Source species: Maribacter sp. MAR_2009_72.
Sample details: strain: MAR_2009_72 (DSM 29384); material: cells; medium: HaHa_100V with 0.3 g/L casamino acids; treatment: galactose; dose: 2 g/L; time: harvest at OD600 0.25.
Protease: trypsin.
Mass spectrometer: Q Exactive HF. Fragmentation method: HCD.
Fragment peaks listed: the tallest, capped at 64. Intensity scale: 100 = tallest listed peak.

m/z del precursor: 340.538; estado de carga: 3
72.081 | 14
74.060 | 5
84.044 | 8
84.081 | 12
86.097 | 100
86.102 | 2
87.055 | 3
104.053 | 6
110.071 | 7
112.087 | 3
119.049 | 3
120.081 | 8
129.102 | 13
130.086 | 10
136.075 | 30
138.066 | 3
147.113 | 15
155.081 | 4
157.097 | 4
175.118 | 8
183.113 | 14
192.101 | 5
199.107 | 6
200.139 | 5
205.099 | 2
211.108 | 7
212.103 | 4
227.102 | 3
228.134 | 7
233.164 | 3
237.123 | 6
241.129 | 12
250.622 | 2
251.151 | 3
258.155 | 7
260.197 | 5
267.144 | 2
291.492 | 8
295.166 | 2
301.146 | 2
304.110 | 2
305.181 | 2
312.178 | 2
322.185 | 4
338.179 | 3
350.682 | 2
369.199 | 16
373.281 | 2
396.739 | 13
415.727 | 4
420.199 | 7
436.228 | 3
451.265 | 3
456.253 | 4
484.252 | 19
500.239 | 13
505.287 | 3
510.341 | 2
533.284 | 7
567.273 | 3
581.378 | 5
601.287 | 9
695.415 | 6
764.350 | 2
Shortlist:
#1 LNPNAHLIK (prob. 0.99)
Mods: none
Chemical formula: C46H78N14O12
Matched intensity: 47%
Backbone bonds with an ion: 7 of 8
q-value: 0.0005
Observed mass: 1018.592 Da
Residues whose order the peaks leave open: L1-N2
Marked peaks:
72.081 | 14 ?
74.060 | 5 y_1++
84.044 | 8 ?
84.081 | 12 immonium K-NH3
86.097 | 100 immonium L/I
86.102 | 2 ?
87.055 | 3 immonium N
104.053 | 6 ?
110.071 | 7 immonium H
112.087 | 3 ?
119.049 | 3 ?
120.081 | 8 ?
129.102 | 13 y_1-H2O
130.086 | 10 y_1-NH3
136.075 | 30 ?
138.066 | 3 ?
147.113 | 15 y_1
155.081 | 4 ?
157.097 | 4 ?
175.118 | 8 ?
183.113 | 14 ?
192.101 | 5 ?
199.107 | 6 ?
200.139 | 5 a_2
205.099 | 2 ?
211.108 | 7 b_2-NH3
212.103 | 4 ?
227.102 | 3 ?
228.134 | 7 b_2
233.164 | 3 ?
237.123 | 6 ?
241.129 | 12 ?
250.622 | 2 ?
251.151 | 3 ?
258.155 | 7 ?
260.197 | 5 y_2
267.144 | 2 ?
291.492 | 8 ?
295.166 | 2 ?
301.146 | 2 ?
304.110 | 2 ?
305.181 | 2 ?
312.178 | 2 ?
322.185 | 4 AHL internal
338.179 | 3 ?
350.682 | 2 ?
369.199 | 16 ?
373.281 | 2 y_3
396.739 | 13 y_7++
415.727 | 4 ?
420.199 | 7 PNAH internal
436.228 | 3 NAHL internal
451.265 | 3 ?
456.253 | 4 ?
484.252 | 19 ?
500.239 | 13 ?
505.287 | 3 ?
510.341 | 2 y_4
533.284 | 7 PNAHL internal
567.273 | 3 ?
581.378 | 5 y_5
601.287 | 9 ?
695.415 | 6 y_6
764.350 | 2 ?
Another precursor seems to contribute: TRPEIYTMGHR (4+, m/z 340.93): 175.118 y_1, 258.155 b_2, 312.178 y_2, 369.199 y_3, 484.252 b_4, 500.239 y_4, 601.287 y_5, 764.350 y_6